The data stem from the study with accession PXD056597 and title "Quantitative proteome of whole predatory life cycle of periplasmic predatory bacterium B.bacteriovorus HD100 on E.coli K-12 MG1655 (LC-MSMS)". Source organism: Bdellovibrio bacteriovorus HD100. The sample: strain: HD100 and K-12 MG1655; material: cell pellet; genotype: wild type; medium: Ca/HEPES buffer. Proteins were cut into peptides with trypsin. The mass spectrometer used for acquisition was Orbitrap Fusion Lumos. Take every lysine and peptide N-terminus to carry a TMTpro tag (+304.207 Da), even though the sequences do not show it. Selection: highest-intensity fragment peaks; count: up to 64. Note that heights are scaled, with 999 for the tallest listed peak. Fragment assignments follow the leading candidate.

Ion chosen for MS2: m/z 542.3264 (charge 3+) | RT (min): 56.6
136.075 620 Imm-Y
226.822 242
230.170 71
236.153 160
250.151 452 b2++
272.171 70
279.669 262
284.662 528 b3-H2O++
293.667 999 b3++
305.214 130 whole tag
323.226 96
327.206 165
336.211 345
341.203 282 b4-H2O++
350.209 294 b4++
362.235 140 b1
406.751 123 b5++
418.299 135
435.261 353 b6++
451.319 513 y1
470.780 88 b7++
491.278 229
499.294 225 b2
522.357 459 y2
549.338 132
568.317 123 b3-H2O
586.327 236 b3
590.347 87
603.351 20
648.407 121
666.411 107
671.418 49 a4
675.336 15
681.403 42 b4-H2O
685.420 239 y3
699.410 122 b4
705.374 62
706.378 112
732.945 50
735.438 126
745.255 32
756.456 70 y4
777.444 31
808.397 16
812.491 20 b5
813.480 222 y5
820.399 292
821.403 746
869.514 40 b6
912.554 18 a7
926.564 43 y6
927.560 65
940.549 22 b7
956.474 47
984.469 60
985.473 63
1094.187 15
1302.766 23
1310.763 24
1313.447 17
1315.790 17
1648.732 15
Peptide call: GHSLLGAYAK
Estimated confidence: confident, 99%
Alternatives: nothing close
Elemental formula: C62[13C]14H123N15[15N]4O19 | Calculated mass: 1623.9594 Da | Share of listed intensity explained: 61% | Bonds covered: 9 of 9 | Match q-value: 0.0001 | Protein: Putative siderophore biosynthesis protein IucC (iucC, Q6MMQ2) | Precursor neutral mass: 1623.957 Da